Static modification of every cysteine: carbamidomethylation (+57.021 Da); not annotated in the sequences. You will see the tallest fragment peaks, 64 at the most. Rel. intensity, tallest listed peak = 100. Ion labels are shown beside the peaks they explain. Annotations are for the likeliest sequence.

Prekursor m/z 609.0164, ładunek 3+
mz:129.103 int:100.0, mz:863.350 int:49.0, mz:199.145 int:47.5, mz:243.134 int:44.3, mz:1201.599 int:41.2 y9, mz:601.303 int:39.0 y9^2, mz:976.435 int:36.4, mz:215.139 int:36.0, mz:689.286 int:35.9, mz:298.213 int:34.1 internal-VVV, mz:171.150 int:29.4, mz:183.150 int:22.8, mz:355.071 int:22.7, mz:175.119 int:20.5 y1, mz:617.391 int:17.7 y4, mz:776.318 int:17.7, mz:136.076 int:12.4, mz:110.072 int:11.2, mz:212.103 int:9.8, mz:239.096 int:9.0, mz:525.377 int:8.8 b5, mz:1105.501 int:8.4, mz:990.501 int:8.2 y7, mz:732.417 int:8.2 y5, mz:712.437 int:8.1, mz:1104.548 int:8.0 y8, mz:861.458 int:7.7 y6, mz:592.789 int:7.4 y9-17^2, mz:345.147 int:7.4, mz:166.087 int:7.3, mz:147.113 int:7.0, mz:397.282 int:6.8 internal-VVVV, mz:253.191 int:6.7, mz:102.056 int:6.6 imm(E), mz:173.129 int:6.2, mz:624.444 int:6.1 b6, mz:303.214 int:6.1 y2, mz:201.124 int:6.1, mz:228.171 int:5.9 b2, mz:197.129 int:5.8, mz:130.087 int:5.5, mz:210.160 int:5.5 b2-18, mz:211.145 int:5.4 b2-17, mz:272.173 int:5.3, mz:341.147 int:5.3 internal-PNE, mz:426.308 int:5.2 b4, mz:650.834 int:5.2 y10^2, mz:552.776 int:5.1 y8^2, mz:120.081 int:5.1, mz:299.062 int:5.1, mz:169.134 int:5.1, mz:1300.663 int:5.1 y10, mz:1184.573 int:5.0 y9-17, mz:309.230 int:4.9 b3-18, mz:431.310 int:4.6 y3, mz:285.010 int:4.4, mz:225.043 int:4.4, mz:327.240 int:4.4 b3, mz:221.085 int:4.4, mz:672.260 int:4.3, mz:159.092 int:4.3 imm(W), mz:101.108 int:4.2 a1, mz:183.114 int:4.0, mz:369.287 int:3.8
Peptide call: KVVVVVPNEEDWKKR - very high
Modified residues: none | Monoisotopic mass: 1824.0258 Da | Precursor error: +0.9 ppm | Backbone bonds with an ion: 13 of 14 | Species: Homo sapiens | Neutral mass: 1824.027 Da | Order not shown by the fragments: K1-V2

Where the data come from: Organism: Homo sapiens. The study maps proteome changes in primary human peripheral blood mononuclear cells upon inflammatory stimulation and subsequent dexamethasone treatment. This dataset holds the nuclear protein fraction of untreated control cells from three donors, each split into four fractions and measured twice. Recorded for this sample: material: peripheral blood mononuclear cells; treatment: untreated control; extract: nuclear proteins; method: Q Exactive LC-MS/MS. The peptides come from proteins digested with trypsin. The technique used to fragment the peptides was HCD.